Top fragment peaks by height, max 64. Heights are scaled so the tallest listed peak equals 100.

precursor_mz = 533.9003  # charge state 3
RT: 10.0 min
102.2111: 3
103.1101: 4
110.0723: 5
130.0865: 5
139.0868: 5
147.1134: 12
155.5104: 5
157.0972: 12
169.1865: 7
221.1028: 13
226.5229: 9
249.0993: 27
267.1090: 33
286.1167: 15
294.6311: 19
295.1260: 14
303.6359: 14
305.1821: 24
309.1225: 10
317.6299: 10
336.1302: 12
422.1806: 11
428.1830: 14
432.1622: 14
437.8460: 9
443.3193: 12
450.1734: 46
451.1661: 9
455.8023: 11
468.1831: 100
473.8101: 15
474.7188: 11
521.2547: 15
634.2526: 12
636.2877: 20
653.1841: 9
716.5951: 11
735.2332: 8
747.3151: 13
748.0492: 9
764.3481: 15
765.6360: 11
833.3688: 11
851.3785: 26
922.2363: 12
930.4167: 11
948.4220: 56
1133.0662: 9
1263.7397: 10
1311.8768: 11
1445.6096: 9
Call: EHSNPSPSQDTDGTK
P(correct): 99%
Elemental formula: C63H98N20O29
Calculated monoisotopic mass: 1598.6809 Da
Mass error: -1.1 ppm
Share of listed intensity explained: 60%
Bond coverage: 9 of 14
Observed mass: 1598.679 Da
Stretches of unproven order: E1-H2, S3-N4, P5-S6, T11-D12, G13-T14
Labelled peaks:
y1: 147.1134
y3: 305.1821
y5: 521.2547
y6: 636.2877
y7: 764.3481
y8: 851.3785
y9: 948.4220
y9^2: 474.7188
b2: 267.1090
b4: 468.1831
y1-NH3: 130.0865
y7-NH3: 747.3151
y8-H2O: 833.3688
y9-H2O: 930.4167
b2-H2O: 249.0993
b3-H2O: 336.1302
b4-H2O: 450.1734
b4-NH3: 451.1661
b6-H2O: 634.2526
b6-H2O^2: 317.6299
imm H: 110.0723

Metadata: Sample details: run type: standard. The fragments were produced by HCD. These are synthetic peptides, not a digest.